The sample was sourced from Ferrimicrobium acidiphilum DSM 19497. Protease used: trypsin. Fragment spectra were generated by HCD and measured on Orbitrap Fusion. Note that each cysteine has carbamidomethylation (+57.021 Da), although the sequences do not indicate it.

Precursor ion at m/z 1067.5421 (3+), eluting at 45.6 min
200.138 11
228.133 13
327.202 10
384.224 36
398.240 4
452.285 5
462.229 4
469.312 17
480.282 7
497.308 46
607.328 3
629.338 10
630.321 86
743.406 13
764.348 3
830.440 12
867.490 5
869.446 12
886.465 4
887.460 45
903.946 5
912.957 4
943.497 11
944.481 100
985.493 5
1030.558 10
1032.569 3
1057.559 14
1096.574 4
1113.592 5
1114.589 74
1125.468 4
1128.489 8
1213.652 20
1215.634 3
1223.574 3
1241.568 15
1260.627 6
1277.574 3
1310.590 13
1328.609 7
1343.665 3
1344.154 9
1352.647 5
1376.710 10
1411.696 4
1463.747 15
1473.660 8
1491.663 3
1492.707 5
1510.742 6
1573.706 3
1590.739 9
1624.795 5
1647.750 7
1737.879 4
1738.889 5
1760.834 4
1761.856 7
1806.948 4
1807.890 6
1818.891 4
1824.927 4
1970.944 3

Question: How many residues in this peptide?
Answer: Number of residues: 31.

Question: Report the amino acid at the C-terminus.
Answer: Arginine, i.e. R.

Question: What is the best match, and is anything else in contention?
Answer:
1) NIVGIPTTAYTESYNLSYVGIGGSIPASAQ(+0.98)R (95%)

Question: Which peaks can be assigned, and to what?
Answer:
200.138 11 a2
228.133 13 b2
327.202 10 b3
384.224 36 b4
398.240 4 unknown
452.285 5 unknown
462.229 4 y4
469.312 17 a5
480.282 7 b5-17
497.308 46 b5
607.328 3 y13^2
629.338 10 unknown
630.321 86 y6
743.406 13 y7
764.348 3 unknown
830.440 12 y8
867.490 5 b9
869.446 12 y9-18
886.465 4 unknown
887.460 45 y9
903.946 5 unknown
912.957 4 unknown
943.497 11 unknown
944.481 100 y10
985.493 5 unknown
1030.558 10 b10
1032.569 3 unknown
1057.559 14 y11
1096.574 4 y12-18
1113.592 5 b11-18
1114.589 74 y12
1125.468 4 unknown
1128.489 8 unknown
1213.652 20 y13
1215.634 3 unknown
1223.574 3 unknown
1241.568 15 unknown
1260.627 6 b12
1277.574 3 unknown
1310.590 13 unknown
1328.609 7 unknown
1343.665 3 y26-18^2
1344.154 9 y26-17^2
1352.647 5 y26^2
1376.710 10 y14
1411.696 4 unknown
1463.747 15 y15
1473.660 8 unknown
1491.663 3 unknown
1492.707 5 b14-18
1510.742 6 b14
1573.706 3 unknown
1590.739 9 unknown
1624.795 5 b15
1647.750 7 unknown
1737.879 4 b16
1738.889 5 b16 M+1
1760.834 4 unknown
1761.856 7 unknown
1806.948 4 unknown
1807.890 6 b17-17
1818.891 4 unknown
1824.927 4 b17
1970.944 3 b18-17

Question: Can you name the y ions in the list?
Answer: y4, y6, y7, y8, y9, y10, y11, y12, y13, y14, y15 and y26.

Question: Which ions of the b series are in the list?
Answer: b2, b3, b4, b5, b9, b10, b12, b14, b15, b16 and b17.